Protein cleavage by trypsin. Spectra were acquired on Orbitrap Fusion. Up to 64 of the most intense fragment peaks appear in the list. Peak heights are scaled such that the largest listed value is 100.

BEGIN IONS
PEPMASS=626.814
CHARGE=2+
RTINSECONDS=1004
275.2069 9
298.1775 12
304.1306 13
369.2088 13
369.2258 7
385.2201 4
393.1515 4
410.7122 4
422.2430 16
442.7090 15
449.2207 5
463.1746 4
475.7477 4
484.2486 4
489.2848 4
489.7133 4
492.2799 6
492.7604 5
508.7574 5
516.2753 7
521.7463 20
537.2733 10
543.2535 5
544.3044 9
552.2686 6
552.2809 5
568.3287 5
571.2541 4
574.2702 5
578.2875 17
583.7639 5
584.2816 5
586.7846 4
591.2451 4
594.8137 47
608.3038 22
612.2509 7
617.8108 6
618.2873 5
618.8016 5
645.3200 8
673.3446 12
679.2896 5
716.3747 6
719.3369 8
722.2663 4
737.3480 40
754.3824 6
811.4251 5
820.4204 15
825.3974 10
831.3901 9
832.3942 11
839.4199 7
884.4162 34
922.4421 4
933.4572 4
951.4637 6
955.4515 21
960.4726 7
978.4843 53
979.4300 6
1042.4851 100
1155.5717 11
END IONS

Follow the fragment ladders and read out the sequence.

The 2+ precursor at m/z 626.814 corresponds to a neutral mass of 1251.613 Da.

y ladder, starting at 19.018 for water plus a proton, read from the C-terminus:
y2 275.2069: +256.1891 = possibly K + K
y3 422.2430: +147.0361 = M(+15.99)
y4 537.2733: +115.0303 = D
y5 608.3038: +71.0305 = A
y6 737.3480: +129.0442 = E
y7 884.4162: +147.0682 = F
y8 955.4515: +71.0353 = A
y9 1042.4851: +87.0336 = S
y10 1155.5717: +113.0866 = L/I
From the last y ion to the intact peptide (MH+): 97.05 = P

b series, N-terminal end first, starting from the mass of a proton (1.007):
b? 298.1775: +297.1702 = residues left unassigned
b? 369.2088: +71.0313 = A
b? 516.2753: +147.0665 = F
b? 645.3200: +129.0447 = E
b? 831.3901: +186.0701 = maybe W, or A + D, or E + G; order not shown
MH+ less water exceeds the last b ion by 403.22, corresponding to residues left unassigned

From these steps alone: PLSAFEADM(+15.99)<256.1891>. L is written for L/I.

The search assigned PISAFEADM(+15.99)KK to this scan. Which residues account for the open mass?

256.1891 Da is KK, whose residues add up to 256.190.
Its calculated mass is 1251.617 Da, and the precursor gives 1251.613.

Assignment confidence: 99%
Peaks accounted for: 275.21 y2 +KK, 422.24 y3 +M(+15.99), 537.27 y4 +D, 608.30 y5 +A, 737.35 y6 +E, 884.42 y7 +F, 442.71 y7++, 955.45 y8 +A, 1042.49 y9 +S, 521.75 y9++, 1155.57 y10 +I, 578.29 y10++, 298.18 b3 +PIS, 369.21 b4 +A, 516.28 b5 +F, 645.32 b6 +E, 831.39 b8 +AD, 544.30 y5-CH4SO, 719.34 y6-H2O, 820.42 y7-CH4SO, 410.71 y7-CH4SO++, 978.48 y9-CH4SO, 594.81 parent-CH4SO++, 617.81 parent-H2O++